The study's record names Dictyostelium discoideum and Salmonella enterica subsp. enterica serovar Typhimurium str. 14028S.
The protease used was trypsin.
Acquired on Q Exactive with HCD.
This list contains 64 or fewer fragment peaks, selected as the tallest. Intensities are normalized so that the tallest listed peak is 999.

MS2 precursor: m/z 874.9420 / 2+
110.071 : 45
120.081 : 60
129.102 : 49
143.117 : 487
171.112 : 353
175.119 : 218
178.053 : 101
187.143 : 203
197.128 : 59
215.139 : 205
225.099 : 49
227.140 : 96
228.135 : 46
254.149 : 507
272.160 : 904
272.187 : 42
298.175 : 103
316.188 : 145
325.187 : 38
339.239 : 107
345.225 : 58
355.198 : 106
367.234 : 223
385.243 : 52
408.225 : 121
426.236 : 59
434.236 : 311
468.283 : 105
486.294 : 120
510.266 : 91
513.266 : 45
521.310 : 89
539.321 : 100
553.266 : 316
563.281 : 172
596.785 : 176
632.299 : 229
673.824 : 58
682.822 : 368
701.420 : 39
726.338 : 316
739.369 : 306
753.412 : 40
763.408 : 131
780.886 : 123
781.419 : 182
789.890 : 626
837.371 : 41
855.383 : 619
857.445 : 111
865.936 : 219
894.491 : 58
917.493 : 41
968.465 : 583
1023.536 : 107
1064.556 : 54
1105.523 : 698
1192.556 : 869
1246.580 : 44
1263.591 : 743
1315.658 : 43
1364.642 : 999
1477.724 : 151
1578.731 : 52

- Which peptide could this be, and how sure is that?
  GITITASHIEYESATR 0.99

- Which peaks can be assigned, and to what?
  - immonium H, 110.071
- a2+, 143.117
- b2+, 171.112
- y1+, 175.119
- internal IT-CO, 187.143
- internal IT-H2O, 197.128
- internal IT, 215.139
- internal SH, 225.099
- b3-H2O+, 254.149
- b3+, 272.160
- internal TIT-H2O, 298.175
- internal TIT, 316.188
- b4-H2O+, 367.234
- b4+, 385.243
- y4+, 434.236
- b5-H2O+, 468.283
- b5+, 486.294
- b6-H2O+, 539.321
- y9++, 553.266
- y5+, 563.281
- y10++, 596.785
- y11++, 632.299
- y12-H2O++, 673.824
- y12++, 682.822
- y6+, 726.338
- y13++, 739.369
- b8-H2O+, 763.408
- y14-H2O++, 780.886
- b8+, 781.419
- y14++, 789.890
- y7-H2O+, 837.371
- y7+, 855.383
- precursor-H2O++, 865.936
- y8+, 968.465
- b10+, 1023.536
- y9+, 1105.523
- y10+, 1192.556
- y11+, 1263.591
- b12+, 1315.658
- y12+, 1364.642
- y13+, 1477.724

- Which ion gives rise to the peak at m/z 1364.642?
  The peak at m/z 1364.642 belongs to y12+, i.e. the last 12 residues (TASHIEYESATR), charge 1+.

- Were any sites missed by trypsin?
  Missed sites: 0.

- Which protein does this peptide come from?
  Elongation factor Tu, mitochondrial (tufm, Q54HB2, Dictyostelium discoideum), residues 86 to 101.